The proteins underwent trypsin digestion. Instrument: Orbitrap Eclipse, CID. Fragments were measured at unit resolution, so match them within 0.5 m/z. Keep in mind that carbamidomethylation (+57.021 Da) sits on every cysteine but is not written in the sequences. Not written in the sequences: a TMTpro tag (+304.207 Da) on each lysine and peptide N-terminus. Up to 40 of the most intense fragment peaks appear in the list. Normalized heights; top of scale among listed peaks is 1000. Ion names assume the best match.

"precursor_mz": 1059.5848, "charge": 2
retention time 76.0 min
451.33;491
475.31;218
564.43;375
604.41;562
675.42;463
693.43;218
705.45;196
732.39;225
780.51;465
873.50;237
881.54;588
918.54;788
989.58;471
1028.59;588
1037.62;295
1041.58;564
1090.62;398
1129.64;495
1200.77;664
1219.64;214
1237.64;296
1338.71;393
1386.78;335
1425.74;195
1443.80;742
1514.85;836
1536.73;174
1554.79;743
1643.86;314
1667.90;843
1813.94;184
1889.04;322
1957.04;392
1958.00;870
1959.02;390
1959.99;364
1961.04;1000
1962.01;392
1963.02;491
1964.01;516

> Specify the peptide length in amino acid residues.
It has 15 residues.

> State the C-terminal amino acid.
Lysine [K].

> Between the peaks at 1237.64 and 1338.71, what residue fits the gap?
The gap amounts to 101.07; the matching residue is threonine (T) at residue mass 101.05.

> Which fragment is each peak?
* 451.33 = y1
* 475.31 = b2
* 564.43 = y2
* 604.41 = b3
* 675.42 = b4
* 693.43 = y3
* 732.39 = b5
* 780.51 = y4
* 881.54 = y5
* 918.54 = b7
* 989.58 = b8
* 1028.59 = y6
* 1090.62 = b9
* 1129.64 = y7
* 1200.77 = y8
* 1219.64 = b10-18
* 1237.64 = b10
* 1338.71 = b11
* 1386.78 = y10
* 1425.74 = b12
* 1443.80 = y11
* 1514.85 = y12
* 1536.73 = b13-18
* 1554.79 = b13
* 1643.86 = y13
* 1667.90 = b14

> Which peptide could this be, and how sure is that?
GLEAGGEATFTSELK
How sure: firm, 99%

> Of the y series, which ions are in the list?
y1, y2, y3, y4, y5, y6, y7, y8, y10, y11, y12 and y13.

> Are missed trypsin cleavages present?
No, none.